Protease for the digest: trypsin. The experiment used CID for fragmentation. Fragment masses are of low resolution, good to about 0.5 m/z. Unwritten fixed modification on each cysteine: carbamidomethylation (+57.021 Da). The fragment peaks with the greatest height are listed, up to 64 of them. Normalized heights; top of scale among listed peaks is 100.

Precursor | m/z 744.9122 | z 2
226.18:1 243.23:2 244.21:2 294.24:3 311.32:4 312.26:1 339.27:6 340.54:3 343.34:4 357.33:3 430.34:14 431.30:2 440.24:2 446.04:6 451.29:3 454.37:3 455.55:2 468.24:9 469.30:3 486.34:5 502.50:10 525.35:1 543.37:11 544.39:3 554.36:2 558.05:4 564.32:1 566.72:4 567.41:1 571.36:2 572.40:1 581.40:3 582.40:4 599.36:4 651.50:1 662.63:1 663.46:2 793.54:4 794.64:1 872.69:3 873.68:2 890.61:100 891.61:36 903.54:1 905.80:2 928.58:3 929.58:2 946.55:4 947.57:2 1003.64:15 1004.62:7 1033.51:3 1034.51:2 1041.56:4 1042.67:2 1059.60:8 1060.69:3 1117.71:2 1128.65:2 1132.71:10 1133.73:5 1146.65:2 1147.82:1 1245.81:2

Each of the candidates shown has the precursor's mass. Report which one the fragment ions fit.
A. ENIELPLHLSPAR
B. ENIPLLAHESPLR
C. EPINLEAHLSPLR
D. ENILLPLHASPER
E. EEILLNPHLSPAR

Answer: A, ENIELPLHLSPAR.

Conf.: high
Ion assignments:
b2-H2O	226.18
b3-H2O	339.27
y3	343.34
b3	357.33
y4	430.34
y4 isotope	431.30
b4-H2O	468.24
b4	486.34
y9++	502.50
y5	543.37
y5 isotope	544.39
a5	571.36
b5-H2O	581.40
b5-NH3	582.40
b5	599.36
y6-NH3	663.46
y7	793.54
y7 isotope	794.64
y8-H2O	872.69
y8	890.61
y8 isotope	891.61
b8-H2O	928.58
b8	946.55
b8 isotope	947.57
y9	1003.64
y9 isotope	1004.62
b9-H2O	1041.56
b9	1059.60
b9 isotope	1060.69
b10-H2O	1128.65
y10	1132.71
y10 isotope	1133.73
b10	1146.65
b10 isotope	1147.82